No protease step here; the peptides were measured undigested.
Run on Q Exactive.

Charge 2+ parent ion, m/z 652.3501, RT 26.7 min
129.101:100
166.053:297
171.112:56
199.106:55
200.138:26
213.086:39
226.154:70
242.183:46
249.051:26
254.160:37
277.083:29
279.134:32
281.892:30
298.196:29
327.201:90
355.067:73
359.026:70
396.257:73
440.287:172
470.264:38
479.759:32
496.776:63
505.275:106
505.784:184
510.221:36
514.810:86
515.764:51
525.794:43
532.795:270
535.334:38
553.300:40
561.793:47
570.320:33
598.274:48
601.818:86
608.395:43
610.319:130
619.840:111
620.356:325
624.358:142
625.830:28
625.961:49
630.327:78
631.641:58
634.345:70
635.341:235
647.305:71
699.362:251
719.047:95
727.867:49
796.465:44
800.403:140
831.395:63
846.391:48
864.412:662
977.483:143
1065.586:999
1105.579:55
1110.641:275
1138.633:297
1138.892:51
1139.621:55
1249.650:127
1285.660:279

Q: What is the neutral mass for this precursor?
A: Computed: 1302.686 Da. Method: (m/z − 1.00728) × 2.

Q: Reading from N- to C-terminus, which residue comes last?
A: M, that is, methionine.

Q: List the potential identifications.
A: TPKLPKESSGIM[Oxidation], 99%

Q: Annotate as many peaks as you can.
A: 166.053: y1 | 171.112: a2 | 199.106: b2 | 279.134: y2 | 327.201: b3 | 440.287: b4 | 510.221: y5 | 553.300: y10(2+) | 601.818: y11(2+) | 846.391: y8-H2O | 864.412: y8 | 977.483: y9 | 1105.579: y10 | 1110.641: a11 | 1138.633: b11